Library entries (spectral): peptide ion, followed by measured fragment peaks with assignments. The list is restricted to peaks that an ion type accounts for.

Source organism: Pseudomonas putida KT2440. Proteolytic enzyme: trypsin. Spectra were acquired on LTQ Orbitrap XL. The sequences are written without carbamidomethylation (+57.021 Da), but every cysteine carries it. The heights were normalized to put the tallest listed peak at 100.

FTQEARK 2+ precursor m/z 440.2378
84.082 4 K-NH3 immonium
101.071 14 Q immonium
120.081 100 F immonium
129.102 4 y1-H2O
221.129 47 a2
231.114 2 b2-H2O
249.123 13 b2
307.176 11 y5-H2O(2+)
307.667 23 y5-NH3(2+)
366.703 36 y6(2+)
374.251 15 y3
431.232 11 precursor-H2O(2+)
503.297 22 y4
614.328 4 y5-NH3
631.353 50 y5
732.399 20 y6
Confidence: 99%